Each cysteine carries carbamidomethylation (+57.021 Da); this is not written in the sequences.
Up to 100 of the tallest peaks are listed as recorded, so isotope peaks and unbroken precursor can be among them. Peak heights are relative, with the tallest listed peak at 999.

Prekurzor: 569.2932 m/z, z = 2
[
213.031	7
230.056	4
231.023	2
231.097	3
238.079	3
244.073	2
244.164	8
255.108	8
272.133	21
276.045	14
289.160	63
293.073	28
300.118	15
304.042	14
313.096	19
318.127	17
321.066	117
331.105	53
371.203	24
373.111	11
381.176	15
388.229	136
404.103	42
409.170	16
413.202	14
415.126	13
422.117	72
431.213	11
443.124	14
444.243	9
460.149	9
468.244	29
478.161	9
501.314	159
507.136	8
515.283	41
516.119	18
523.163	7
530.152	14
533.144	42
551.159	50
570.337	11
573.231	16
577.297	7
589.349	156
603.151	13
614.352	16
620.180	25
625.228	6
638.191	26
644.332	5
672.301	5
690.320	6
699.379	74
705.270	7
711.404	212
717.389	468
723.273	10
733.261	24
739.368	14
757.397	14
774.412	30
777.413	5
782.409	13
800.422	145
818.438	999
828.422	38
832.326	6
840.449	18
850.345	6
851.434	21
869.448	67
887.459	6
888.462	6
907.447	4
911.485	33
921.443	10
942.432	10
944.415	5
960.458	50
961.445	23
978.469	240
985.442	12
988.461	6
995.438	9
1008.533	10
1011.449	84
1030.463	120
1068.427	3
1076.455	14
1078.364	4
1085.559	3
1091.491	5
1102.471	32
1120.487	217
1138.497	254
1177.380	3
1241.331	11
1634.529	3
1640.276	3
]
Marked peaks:
244.164,y2
409.170,b4-H2O
444.243,y4
515.283,y5
614.352,y6
711.404,y7
840.449,y8
911.485,y9
1008.533,y10
Top hit: EPAEPVAAEPK
Confidence in the match: 90%
Not ruled out: none
Mods: none
Chemical formula: C50H80N12O18
Intensity explained: 8%
Bond coverage: 8 of 10
Source protein: PDZ and LIM domain protein 4 (PDLIM4, P50479)
Location: 196-206
Organism: Homo sapiens

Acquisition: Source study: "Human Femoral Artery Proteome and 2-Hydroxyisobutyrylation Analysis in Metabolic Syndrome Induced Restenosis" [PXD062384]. Source organism: Homo sapiens. Protease used: trypsin. Spectra were acquired on timsTOF Pro. Fragment m/z values are singly charged equivalents where a charge could be assigned, and as recorded otherwise.